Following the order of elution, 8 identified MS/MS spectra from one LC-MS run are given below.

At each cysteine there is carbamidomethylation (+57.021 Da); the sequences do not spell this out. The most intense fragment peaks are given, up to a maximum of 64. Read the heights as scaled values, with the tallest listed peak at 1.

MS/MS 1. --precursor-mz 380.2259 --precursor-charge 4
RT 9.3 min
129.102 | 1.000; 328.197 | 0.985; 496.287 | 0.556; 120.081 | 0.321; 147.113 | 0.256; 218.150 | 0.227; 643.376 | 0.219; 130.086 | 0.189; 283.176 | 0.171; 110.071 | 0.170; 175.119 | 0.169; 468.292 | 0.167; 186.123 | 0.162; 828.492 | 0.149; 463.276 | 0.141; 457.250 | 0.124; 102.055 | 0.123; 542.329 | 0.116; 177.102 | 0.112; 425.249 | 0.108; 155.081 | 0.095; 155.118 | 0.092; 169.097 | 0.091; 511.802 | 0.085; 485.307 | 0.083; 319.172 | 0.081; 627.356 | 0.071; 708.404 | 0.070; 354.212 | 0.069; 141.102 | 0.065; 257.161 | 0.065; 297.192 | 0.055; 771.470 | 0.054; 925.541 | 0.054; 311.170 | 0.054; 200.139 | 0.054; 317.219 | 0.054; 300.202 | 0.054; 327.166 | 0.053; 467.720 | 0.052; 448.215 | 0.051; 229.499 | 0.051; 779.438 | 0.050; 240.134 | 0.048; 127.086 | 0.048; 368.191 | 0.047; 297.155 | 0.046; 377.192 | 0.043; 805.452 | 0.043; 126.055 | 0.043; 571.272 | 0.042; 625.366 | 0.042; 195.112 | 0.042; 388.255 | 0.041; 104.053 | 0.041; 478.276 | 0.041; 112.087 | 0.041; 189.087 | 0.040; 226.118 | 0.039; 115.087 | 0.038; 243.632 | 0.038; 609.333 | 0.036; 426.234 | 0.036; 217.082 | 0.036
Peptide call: KGAAPAPPGKTGPAVAK
Posterior probability: 99%
Annotated peaks:
129.102 | 1.000 (y1-H2O); 328.197 | 0.985 (b4); 496.287 | 0.556 (b6); 120.081 | 0.321 (b3-H2O(2+)); 147.113 | 0.256 (y1); 218.150 | 0.227 (y2); 643.376 | 0.219 (y7); 130.086 | 0.189 (y1-NH3); 283.176 | 0.171 (int(PGK)); 110.071 | 0.170 (n/a); 175.119 | 0.169 (n/a); 468.292 | 0.167 (a6); 186.123 | 0.162 (b2); 828.492 | 0.149 (y9); 463.276 | 0.141 (y10(2+)); 457.250 | 0.124 (n/a); 102.055 | 0.123 (n/a); 542.329 | 0.116 (y6); 177.102 | 0.112 (n/a); 425.249 | 0.108 (b5); 155.081 | 0.095 (int(PG)); 155.118 | 0.092 (n/a); 169.097 | 0.091 (b2-NH3); 511.802 | 0.085 (y11(2+)); 485.307 | 0.083 (y5); 319.172 | 0.081 (n/a); 627.356 | 0.071 (n/a); 708.404 | 0.070 (n/a); 354.212 | 0.069 (n/a); 141.102 | 0.065 (n/a); 257.161 | 0.065 (b3); 297.192 | 0.055 (n/a); 771.470 | 0.054 (y8); 925.541 | 0.054 (y10); 311.170 | 0.054 (b4-NH3); 200.139 | 0.054 (y2-H2O); 317.219 | 0.054 (y3); 300.202 | 0.054 (a4); 327.166 | 0.053 (int(TGPA)); 467.720 | 0.052 (n/a); 448.215 | 0.051 (n/a); 229.499 | 0.051 (n/a); 779.438 | 0.050 (n/a); 240.134 | 0.048 (b3-NH3); 127.086 | 0.048 (int(PG-CO)); 368.191 | 0.047 (n/a); 297.155 | 0.046 (int(GAAP)); 377.192 | 0.043 (n/a); 805.452 | 0.043 (n/a); 126.055 | 0.043 (n/a); 571.272 | 0.042 (n/a); 625.366 | 0.042 (y7-H2O); 195.112 | 0.042 (int(PP)); 388.255 | 0.041 (y4); 104.053 | 0.041 (n/a); 478.276 | 0.041 (b6-H2O); 112.087 | 0.041 (n/a); 189.087 | 0.040 (n/a); 226.118 | 0.039 (int(GPA)); 115.087 | 0.038 (n/a); 243.632 | 0.038 (n/a); 609.333 | 0.036 (n/a); 426.234 | 0.036 (n/a); 217.082 | 0.036 (n/a)

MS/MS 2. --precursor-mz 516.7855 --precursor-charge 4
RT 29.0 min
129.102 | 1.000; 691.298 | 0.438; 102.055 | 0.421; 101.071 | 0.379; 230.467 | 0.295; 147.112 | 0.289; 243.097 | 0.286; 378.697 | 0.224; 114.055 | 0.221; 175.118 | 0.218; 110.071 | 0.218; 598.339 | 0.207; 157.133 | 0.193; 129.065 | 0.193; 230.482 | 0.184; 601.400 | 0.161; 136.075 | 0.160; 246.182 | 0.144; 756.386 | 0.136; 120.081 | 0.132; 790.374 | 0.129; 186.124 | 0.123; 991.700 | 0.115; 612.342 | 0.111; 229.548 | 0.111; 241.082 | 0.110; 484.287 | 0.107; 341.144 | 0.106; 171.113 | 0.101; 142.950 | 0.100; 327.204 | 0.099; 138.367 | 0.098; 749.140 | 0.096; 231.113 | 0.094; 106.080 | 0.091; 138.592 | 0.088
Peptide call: GKGLGAQEQGATDHIKVQVK
Posterior probability: 90%
Annotated peaks:
129.102 | 1.000 (y1-H2O); 691.298 | 0.438 (n/a); 102.055 | 0.421 (E immonium); 101.071 | 0.379 (Q immonium); 230.467 | 0.295 (n/a); 147.112 | 0.289 (y1); 243.097 | 0.286 (n/a); 378.697 | 0.224 (n/a); 114.055 | 0.221 (n/a); 175.118 | 0.218 (n/a); 110.071 | 0.218 (H immonium); 598.339 | 0.207 (y11(2+)); 157.133 | 0.193 (n/a); 129.065 | 0.193 (n/a); 230.482 | 0.184 (n/a); 601.400 | 0.161 (y5); 136.075 | 0.160 (n/a); 246.182 | 0.144 (y2); 756.386 | 0.136 (n/a); 120.081 | 0.132 (n/a); 790.374 | 0.129 (n/a); 186.124 | 0.123 (b2); 991.700 | 0.115 (n/a); 612.342 | 0.111 (b7); 229.548 | 0.111 (n/a); 241.082 | 0.110 (n/a); 484.287 | 0.107 (b6); 341.144 | 0.106 (n/a); 171.113 | 0.101 (n/a); 142.950 | 0.100 (n/a); 327.204 | 0.099 (n/a); 138.367 | 0.098 (n/a); 749.140 | 0.096 (n/a); 231.113 | 0.094 (n/a); 106.080 | 0.091 (n/a); 138.592 | 0.088 (n/a)

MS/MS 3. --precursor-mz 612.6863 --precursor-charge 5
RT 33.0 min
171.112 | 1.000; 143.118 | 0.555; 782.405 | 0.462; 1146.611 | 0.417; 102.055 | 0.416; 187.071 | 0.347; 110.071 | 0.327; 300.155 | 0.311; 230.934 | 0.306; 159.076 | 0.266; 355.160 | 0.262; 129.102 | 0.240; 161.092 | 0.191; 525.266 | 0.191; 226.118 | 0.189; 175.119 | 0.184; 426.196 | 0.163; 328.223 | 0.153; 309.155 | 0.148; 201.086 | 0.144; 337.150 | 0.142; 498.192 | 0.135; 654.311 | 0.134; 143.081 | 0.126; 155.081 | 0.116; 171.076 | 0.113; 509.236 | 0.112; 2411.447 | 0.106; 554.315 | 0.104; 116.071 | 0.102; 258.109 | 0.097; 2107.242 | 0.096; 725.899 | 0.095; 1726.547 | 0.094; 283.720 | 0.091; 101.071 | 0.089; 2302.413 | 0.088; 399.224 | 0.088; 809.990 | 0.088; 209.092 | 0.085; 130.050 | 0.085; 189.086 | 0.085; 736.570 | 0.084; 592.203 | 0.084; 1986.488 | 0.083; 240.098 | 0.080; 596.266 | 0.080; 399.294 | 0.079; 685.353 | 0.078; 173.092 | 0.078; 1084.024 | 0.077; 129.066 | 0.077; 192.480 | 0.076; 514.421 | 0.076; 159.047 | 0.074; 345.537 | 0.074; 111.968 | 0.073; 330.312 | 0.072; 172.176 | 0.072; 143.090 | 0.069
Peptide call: VAEPGAEATSSTGEESGSEHPPAVPMHNKR
Posterior probability: 90%
Annotated peaks:
171.112 | 1.000 (b2); 143.118 | 0.555 (a2); 782.405 | 0.462 (y6); 1146.611 | 0.417 (y10); 102.055 | 0.416 (E immonium); 187.071 | 0.347 (n/a); 110.071 | 0.327 (H immonium); 300.155 | 0.311 (b3); 230.934 | 0.306 (n/a); 159.076 | 0.266 (n/a); 355.160 | 0.262 (int(AEPG)); 129.102 | 0.240 (n/a); 161.092 | 0.191 (n/a); 525.266 | 0.191 (b6); 226.118 | 0.189 (int(PGA)); 175.119 | 0.184 (y1); 426.196 | 0.163 (int(PGAEA)); 328.223 | 0.153 (n/a); 309.155 | 0.148 (n/a); 201.086 | 0.144 (n/a); 337.150 | 0.142 (n/a); 498.192 | 0.135 (n/a); 654.311 | 0.134 (b7); 143.081 | 0.126 (n/a); 155.081 | 0.116 (n/a); 171.076 | 0.113 (n/a); 509.236 | 0.112 (n/a); 2411.447 | 0.106 (n/a); 554.315 | 0.104 (y4); 116.071 | 0.102 (n/a); 258.109 | 0.097 (int(GAE)); 2107.242 | 0.096 (n/a); 725.899 | 0.095 (n/a); 1726.547 | 0.094 (n/a); 283.720 | 0.091 (n/a); 101.071 | 0.089 (n/a); 2302.413 | 0.088 (n/a); 399.224 | 0.088 (n/a); 809.990 | 0.088 (n/a); 209.092 | 0.085 (n/a); 130.050 | 0.085 (n/a); 189.086 | 0.085 (n/a); 736.570 | 0.084 (n/a); 592.203 | 0.084 (n/a); 1986.488 | 0.083 (n/a); 240.098 | 0.080 (int(GAE-H2O)); 596.266 | 0.080 (n/a); 399.294 | 0.079 (n/a); 685.353 | 0.078 (y5); 173.092 | 0.078 (n/a); 1084.024 | 0.077 (n/a); 129.066 | 0.077 (n/a); 192.480 | 0.076 (n/a); 514.421 | 0.076 (n/a); 159.047 | 0.074 (n/a); 345.537 | 0.074 (n/a); 111.968 | 0.073 (n/a); 330.312 | 0.072 (n/a); 172.176 | 0.072 (n/a); 143.090 | 0.069 (n/a)

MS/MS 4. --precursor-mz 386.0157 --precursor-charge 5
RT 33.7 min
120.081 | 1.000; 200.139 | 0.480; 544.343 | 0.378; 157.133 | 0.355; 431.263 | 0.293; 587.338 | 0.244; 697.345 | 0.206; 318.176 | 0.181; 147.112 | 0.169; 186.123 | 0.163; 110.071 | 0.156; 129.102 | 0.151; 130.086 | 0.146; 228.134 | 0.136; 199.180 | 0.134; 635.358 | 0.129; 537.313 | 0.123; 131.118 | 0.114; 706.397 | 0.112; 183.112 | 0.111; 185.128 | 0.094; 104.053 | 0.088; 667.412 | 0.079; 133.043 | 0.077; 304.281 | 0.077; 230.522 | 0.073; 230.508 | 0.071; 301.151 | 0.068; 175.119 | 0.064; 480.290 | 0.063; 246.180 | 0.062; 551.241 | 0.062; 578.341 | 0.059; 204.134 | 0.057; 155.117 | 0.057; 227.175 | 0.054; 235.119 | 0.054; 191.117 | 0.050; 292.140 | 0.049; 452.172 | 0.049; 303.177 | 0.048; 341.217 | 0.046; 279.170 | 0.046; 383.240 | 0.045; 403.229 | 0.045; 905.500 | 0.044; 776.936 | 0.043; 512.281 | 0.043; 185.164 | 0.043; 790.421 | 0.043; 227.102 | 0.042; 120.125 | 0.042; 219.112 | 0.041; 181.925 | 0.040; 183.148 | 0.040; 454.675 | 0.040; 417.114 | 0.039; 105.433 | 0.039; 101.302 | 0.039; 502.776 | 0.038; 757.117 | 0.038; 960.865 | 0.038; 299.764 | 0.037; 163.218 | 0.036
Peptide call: NVHQRPTVALLCGPHVK
Posterior probability: 90%
Annotated peaks:
120.081 | 1.000 (n/a); 200.139 | 0.480 (n/a); 544.343 | 0.378 (n/a); 157.133 | 0.355 (n/a); 431.263 | 0.293 (n/a); 587.338 | 0.244 (n/a); 697.345 | 0.206 (y6); 318.176 | 0.181 (b5(2+)); 147.112 | 0.169 (y1); 186.123 | 0.163 (a2); 110.071 | 0.156 (H immonium); 129.102 | 0.151 (y1-H2O); 130.086 | 0.146 (y1-NH3); 228.134 | 0.136 (n/a); 199.180 | 0.134 (n/a); 635.358 | 0.129 (n/a); 537.313 | 0.123 (y5); 131.118 | 0.114 (n/a); 706.397 | 0.112 (n/a); 183.112 | 0.111 (n/a); 185.128 | 0.094 (n/a); 104.053 | 0.088 (n/a); 667.412 | 0.079 (n/a); 133.043 | 0.077 (C(cam) immonium); 304.281 | 0.077 (n/a); 230.522 | 0.073 (n/a); 230.508 | 0.071 (n/a); 301.151 | 0.068 (n/a); 175.119 | 0.064 (n/a); 480.290 | 0.063 (y4); 246.180 | 0.062 (y2); 551.241 | 0.062 (n/a); 578.341 | 0.059 (n/a); 204.134 | 0.057 (n/a); 155.117 | 0.057 (n/a); 227.175 | 0.054 (n/a); 235.119 | 0.054 (n/a); 191.117 | 0.050 (n/a); 292.140 | 0.049 (n/a); 452.172 | 0.049 (n/a); 303.177 | 0.048 (n/a); 341.217 | 0.046 (n/a); 279.170 | 0.046 (n/a); 383.240 | 0.045 (y3); 403.229 | 0.045 (n/a); 905.500 | 0.044 (n/a); 776.936 | 0.043 (n/a); 512.281 | 0.043 (n/a); 185.164 | 0.043 (n/a); 790.421 | 0.043 (n/a); 227.102 | 0.042 (n/a); 120.125 | 0.042 (n/a); 219.112 | 0.041 (n/a); 181.925 | 0.040 (n/a); 183.148 | 0.040 (n/a); 454.675 | 0.040 (n/a); 417.114 | 0.039 (n/a); 105.433 | 0.039 (n/a); 101.302 | 0.039 (n/a); 502.776 | 0.038 (n/a); 757.117 | 0.038 (n/a); 960.865 | 0.038 (n/a); 299.764 | 0.037 (n/a); 163.218 | 0.036 (n/a)

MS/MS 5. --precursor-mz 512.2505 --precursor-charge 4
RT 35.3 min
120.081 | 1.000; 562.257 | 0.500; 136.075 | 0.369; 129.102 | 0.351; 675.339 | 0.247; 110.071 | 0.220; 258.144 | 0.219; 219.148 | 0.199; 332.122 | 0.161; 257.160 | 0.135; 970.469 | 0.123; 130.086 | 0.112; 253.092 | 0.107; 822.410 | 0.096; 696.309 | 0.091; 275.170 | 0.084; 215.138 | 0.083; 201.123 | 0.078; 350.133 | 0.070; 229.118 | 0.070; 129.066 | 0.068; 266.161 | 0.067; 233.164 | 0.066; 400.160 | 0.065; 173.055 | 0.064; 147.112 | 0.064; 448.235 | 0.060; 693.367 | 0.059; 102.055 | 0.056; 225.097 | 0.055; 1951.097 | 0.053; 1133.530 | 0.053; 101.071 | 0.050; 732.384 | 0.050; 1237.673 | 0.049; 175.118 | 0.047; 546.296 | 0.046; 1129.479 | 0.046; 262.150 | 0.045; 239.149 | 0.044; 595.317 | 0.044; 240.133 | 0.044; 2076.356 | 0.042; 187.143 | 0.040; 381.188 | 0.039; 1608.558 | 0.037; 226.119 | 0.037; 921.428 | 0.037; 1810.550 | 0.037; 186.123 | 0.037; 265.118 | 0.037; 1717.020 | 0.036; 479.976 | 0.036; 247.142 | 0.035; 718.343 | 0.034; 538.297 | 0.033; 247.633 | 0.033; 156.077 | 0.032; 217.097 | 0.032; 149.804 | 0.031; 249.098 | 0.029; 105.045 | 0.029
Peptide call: VFDHKQGTYGGYFRDQK
Posterior probability: 90%
Annotated peaks:
120.081 | 1.000 (F immonium); 562.257 | 0.500 (n/a); 136.075 | 0.369 (Y immonium); 129.102 | 0.351 (y1-H2O); 675.339 | 0.247 (n/a); 110.071 | 0.220 (H immonium); 258.144 | 0.219 (y2-NH3); 219.148 | 0.199 (a2); 332.122 | 0.161 (n/a); 257.160 | 0.135 (y2-H2O); 970.469 | 0.123 (y8); 130.086 | 0.112 (y1-NH3); 253.092 | 0.107 (int(DH)); 822.410 | 0.096 (n/a); 696.309 | 0.091 (n/a); 275.170 | 0.084 (y2); 215.138 | 0.083 (n/a); 201.123 | 0.078 (n/a); 350.133 | 0.070 (n/a); 229.118 | 0.070 (n/a); 129.066 | 0.068 (n/a); 266.161 | 0.067 (int(HK)); 233.164 | 0.066 (n/a); 400.160 | 0.065 (int(FDH)); 173.055 | 0.064 (n/a); 147.112 | 0.064 (y1); 448.235 | 0.060 (n/a); 693.367 | 0.059 (y5); 102.055 | 0.056 (n/a); 225.097 | 0.055 (int(DH-CO)); 1951.097 | 0.053 (n/a); 1133.530 | 0.053 (b10); 101.071 | 0.050 (Q immonium); 732.384 | 0.050 (n/a); 1237.673 | 0.049 (n/a); 175.118 | 0.047 (n/a); 546.296 | 0.046 (y4); 1129.479 | 0.046 (n/a); 262.150 | 0.045 (n/a); 239.149 | 0.044 (n/a); 595.317 | 0.044 (n/a); 240.133 | 0.044 (n/a); 2076.356 | 0.042 (n/a); 187.143 | 0.040 (n/a); 381.188 | 0.039 (int(DHK)); 1608.558 | 0.037 (n/a); 226.119 | 0.037 (n/a); 921.428 | 0.037 (n/a); 1810.550 | 0.037 (n/a); 186.123 | 0.037 (n/a); 265.118 | 0.037 (int(TY)); 1717.020 | 0.036 (n/a); 479.976 | 0.036 (n/a); 247.142 | 0.035 (b2); 718.343 | 0.034 (n/a); 538.297 | 0.033 (n/a); 247.633 | 0.033 (n/a); 156.077 | 0.032 (n/a); 217.097 | 0.032 (n/a); 149.804 | 0.031 (n/a); 249.098 | 0.029 (n/a); 105.045 | 0.029 (n/a)

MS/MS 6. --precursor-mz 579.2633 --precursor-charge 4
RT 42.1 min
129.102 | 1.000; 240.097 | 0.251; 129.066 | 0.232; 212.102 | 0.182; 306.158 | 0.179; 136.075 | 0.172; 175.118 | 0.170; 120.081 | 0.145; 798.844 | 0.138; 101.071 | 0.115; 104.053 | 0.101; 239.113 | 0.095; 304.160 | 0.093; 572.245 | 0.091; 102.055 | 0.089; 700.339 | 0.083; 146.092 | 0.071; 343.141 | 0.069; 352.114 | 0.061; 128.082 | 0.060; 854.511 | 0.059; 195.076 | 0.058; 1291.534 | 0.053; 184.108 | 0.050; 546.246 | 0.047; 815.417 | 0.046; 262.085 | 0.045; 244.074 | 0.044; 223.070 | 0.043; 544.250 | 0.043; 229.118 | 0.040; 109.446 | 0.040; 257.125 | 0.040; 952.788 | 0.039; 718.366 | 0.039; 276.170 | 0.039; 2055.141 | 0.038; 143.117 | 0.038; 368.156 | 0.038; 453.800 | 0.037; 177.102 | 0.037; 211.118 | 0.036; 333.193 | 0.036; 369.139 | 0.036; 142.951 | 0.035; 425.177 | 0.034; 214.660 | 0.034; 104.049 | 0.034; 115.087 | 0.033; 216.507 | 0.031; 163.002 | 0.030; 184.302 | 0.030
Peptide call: QQEGFKPNYMENREQEMR
Posterior probability: 90%
Annotated peaks:
129.102 | 1.000 (n/a); 240.097 | 0.251 (b2-NH3); 129.066 | 0.232 (n/a); 212.102 | 0.182 (n/a); 306.158 | 0.179 (y2); 136.075 | 0.172 (Y immonium); 175.118 | 0.170 (y1); 120.081 | 0.145 (F immonium); 798.844 | 0.138 (y12(2+)); 101.071 | 0.115 (a1); 104.053 | 0.101 (M immonium); 239.113 | 0.095 (b2-H2O); 304.160 | 0.093 (n/a); 572.245 | 0.091 (b5-H2O); 102.055 | 0.089 (E immonium); 700.339 | 0.083 (b6-H2O); 146.092 | 0.071 (n/a); 343.141 | 0.069 (n/a); 352.114 | 0.061 (n/a); 128.082 | 0.060 (n/a); 854.511 | 0.059 (n/a); 195.076 | 0.058 (n/a); 1291.534 | 0.053 (n/a); 184.108 | 0.050 (n/a); 546.246 | 0.047 (y8(2+)); 815.417 | 0.046 (n/a); 262.085 | 0.045 (n/a); 244.074 | 0.044 (n/a); 223.070 | 0.043 (n/a); 544.250 | 0.043 (n/a); 229.118 | 0.040 (n/a); 109.446 | 0.040 (n/a); 257.125 | 0.040 (b2); 952.788 | 0.039 (n/a); 718.366 | 0.039 (n/a); 276.170 | 0.039 (n/a); 2055.141 | 0.038 (n/a); 143.117 | 0.038 (n/a); 368.156 | 0.038 (b3-H2O); 453.800 | 0.037 (n/a); 177.102 | 0.037 (n/a); 211.118 | 0.036 (n/a); 333.193 | 0.036 (int(GFK)); 369.139 | 0.036 (b3-NH3); 142.951 | 0.035 (n/a); 425.177 | 0.034 (b4-H2O); 214.660 | 0.034 (n/a); 104.049 | 0.034 (n/a); 115.087 | 0.033 (n/a); 216.507 | 0.031 (n/a); 163.002 | 0.030 (n/a); 184.302 | 0.030 (n/a)

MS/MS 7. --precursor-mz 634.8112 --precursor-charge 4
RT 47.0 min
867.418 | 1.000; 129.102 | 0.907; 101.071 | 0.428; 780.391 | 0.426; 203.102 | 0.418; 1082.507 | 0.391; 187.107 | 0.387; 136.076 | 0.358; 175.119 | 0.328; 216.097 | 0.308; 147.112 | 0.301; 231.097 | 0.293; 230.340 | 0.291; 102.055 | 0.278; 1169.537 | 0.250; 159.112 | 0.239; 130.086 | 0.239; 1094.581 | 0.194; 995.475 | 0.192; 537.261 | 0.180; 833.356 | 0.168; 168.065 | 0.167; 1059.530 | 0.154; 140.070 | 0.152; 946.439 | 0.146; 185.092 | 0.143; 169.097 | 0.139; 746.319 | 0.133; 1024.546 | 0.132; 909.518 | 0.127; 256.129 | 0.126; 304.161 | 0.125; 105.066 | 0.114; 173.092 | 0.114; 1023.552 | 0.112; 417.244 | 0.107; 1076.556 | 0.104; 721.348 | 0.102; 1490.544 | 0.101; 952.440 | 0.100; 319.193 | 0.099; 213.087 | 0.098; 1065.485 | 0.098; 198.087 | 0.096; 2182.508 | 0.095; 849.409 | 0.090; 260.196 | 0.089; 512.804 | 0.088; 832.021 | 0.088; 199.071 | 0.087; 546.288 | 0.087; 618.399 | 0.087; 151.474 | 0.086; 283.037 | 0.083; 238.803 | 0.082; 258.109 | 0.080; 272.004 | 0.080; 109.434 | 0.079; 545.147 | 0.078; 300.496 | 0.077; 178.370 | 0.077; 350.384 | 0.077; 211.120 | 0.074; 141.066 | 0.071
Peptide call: TRMQNDSILKSELGNQSPSTSSR
Posterior probability: 90%
Annotated peaks:
867.418 | 1.000 (n/a); 129.102 | 0.907 (n/a); 101.071 | 0.428 (Q immonium); 780.391 | 0.426 (n/a); 203.102 | 0.418 (n/a); 1082.507 | 0.391 (n/a); 187.107 | 0.387 (n/a); 136.076 | 0.358 (n/a); 175.119 | 0.328 (y1); 216.097 | 0.308 (n/a); 147.112 | 0.301 (n/a); 231.097 | 0.293 (n/a); 230.340 | 0.291 (n/a); 102.055 | 0.278 (E immonium); 1169.537 | 0.250 (n/a); 159.112 | 0.239 (n/a); 130.086 | 0.239 (n/a); 1094.581 | 0.194 (n/a); 995.475 | 0.192 (n/a); 537.261 | 0.180 (y5); 833.356 | 0.168 (b7); 168.065 | 0.167 (n/a); 1059.530 | 0.154 (b9); 140.070 | 0.152 (n/a); 946.439 | 0.146 (b8); 185.092 | 0.143 (n/a); 169.097 | 0.139 (n/a); 746.319 | 0.133 (b6); 1024.546 | 0.132 (n/a); 909.518 | 0.127 (n/a); 256.129 | 0.126 (n/a); 304.161 | 0.125 (n/a); 105.066 | 0.114 (n/a); 173.092 | 0.114 (n/a); 1023.552 | 0.112 (n/a); 417.244 | 0.107 (n/a); 1076.556 | 0.104 (n/a); 721.348 | 0.102 (y7); 1490.544 | 0.101 (n/a); 952.440 | 0.100 (n/a); 319.193 | 0.099 (n/a); 213.087 | 0.098 (n/a); 1065.485 | 0.098 (n/a); 198.087 | 0.096 (n/a); 2182.508 | 0.095 (n/a); 849.409 | 0.090 (y8); 260.196 | 0.089 (n/a); 512.804 | 0.088 (n/a); 832.021 | 0.088 (n/a); 199.071 | 0.087 (n/a); 546.288 | 0.087 (n/a); 618.399 | 0.087 (n/a); 151.474 | 0.086 (n/a); 283.037 | 0.083 (n/a); 238.803 | 0.082 (n/a); 258.109 | 0.080 (n/a); 272.004 | 0.080 (n/a); 109.434 | 0.079 (n/a); 545.147 | 0.078 (n/a); 300.496 | 0.077 (n/a); 178.370 | 0.077 (n/a); 350.384 | 0.077 (n/a); 211.120 | 0.074 (n/a); 141.066 | 0.071 (n/a)

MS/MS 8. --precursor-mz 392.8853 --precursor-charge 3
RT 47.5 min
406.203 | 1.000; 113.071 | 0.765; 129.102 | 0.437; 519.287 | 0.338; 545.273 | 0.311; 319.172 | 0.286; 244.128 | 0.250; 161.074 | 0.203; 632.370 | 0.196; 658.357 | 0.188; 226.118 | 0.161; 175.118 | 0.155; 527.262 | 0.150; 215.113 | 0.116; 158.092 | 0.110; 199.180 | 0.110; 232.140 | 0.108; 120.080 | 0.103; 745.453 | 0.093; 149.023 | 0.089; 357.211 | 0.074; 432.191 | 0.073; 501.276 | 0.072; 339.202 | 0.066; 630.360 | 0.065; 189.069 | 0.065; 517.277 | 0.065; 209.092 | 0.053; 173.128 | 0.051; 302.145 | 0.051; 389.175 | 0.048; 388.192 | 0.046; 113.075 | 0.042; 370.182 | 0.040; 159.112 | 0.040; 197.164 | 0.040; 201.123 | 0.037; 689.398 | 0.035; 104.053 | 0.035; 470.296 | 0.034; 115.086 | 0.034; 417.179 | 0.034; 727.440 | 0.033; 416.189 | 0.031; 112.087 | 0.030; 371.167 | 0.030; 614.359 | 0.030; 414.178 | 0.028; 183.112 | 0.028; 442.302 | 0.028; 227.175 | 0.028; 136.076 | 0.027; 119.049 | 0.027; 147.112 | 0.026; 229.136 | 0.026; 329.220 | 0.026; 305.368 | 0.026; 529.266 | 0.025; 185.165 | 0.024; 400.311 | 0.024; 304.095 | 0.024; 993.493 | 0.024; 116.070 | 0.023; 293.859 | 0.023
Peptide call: GMDKILLSSGR
Posterior probability: 99%
Annotated peaks:
406.203 | 1.000 (y4); 113.071 | 0.765 (n/a); 129.102 | 0.437 (n/a); 519.287 | 0.338 (y5); 545.273 | 0.311 (b5); 319.172 | 0.286 (y3); 244.128 | 0.250 (int(DK)); 161.074 | 0.203 (a2); 632.370 | 0.196 (y6); 658.357 | 0.188 (b6); 226.118 | 0.161 (n/a); 175.118 | 0.155 (y1); 527.262 | 0.150 (b5-H2O); 215.113 | 0.116 (y2-NH3); 158.092 | 0.110 (y1-NH3); 199.180 | 0.110 (int(IL-CO)); 232.140 | 0.108 (y2); 120.080 | 0.103 (n/a); 745.453 | 0.093 (y7); 149.023 | 0.089 (n/a); 357.211 | 0.074 (int(DKI)); 432.191 | 0.073 (b4); 501.276 | 0.072 (y5-H2O); 339.202 | 0.066 (n/a); 630.360 | 0.065 (a6); 189.069 | 0.065 (b2); 517.277 | 0.065 (a5); 209.092 | 0.053 (n/a); 173.128 | 0.051 (int(LS-CO)); 302.145 | 0.051 (y3-NH3); 389.175 | 0.048 (y4-NH3); 388.192 | 0.046 (y4-H2O); 113.075 | 0.042 (n/a); 370.182 | 0.040 (n/a); 159.112 | 0.040 (n/a); 197.164 | 0.040 (n/a); 201.123 | 0.037 (int(LS)); 689.398 | 0.035 (n/a); 104.053 | 0.035 (M immonium); 470.296 | 0.034 (int(DKIL)); 115.086 | 0.034 (n/a); 417.179 | 0.034 (n/a); 727.440 | 0.033 (y7-H2O); 416.189 | 0.031 (n/a); 112.087 | 0.030 (R-NH3 immonium); 371.167 | 0.030 (n/a); 614.359 | 0.030 (y6-H2O); 414.178 | 0.028 (b4-H2O); 183.112 | 0.028 (int(LS-H2O)); 442.302 | 0.028 (n/a); 227.175 | 0.028 (int(IL)); 136.076 | 0.027 (n/a); 119.049 | 0.027 (n/a); 147.112 | 0.026 (n/a); 229.136 | 0.026 (n/a); 329.220 | 0.026 (n/a); 305.368 | 0.026 (n/a); 529.266 | 0.025 (n/a); 185.165 | 0.024 (n/a); 400.311 | 0.024 (n/a); 304.095 | 0.024 (b3); 993.493 | 0.024 (n/a); 116.070 | 0.023 (n/a); 293.859 | 0.023 (n/a)

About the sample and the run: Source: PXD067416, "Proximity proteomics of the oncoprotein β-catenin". This one is from Homo sapiens. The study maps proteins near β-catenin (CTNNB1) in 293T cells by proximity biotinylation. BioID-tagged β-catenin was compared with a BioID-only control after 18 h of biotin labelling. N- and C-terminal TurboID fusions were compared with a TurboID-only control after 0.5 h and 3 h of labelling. The sample: strain: HEK293T; material: cells, streptavidin pull-down of biotinylated proteins; treatment: biotin; dose: 500 µM biotin; time: 3 h biotin labelling; medium: DMEM with 10% fetal bovine serum. Peptides were generated by digestion with trypsin. The peptide ions were fragmented by HCD; the mass spectrometer was LTQ Orbitrap Velos.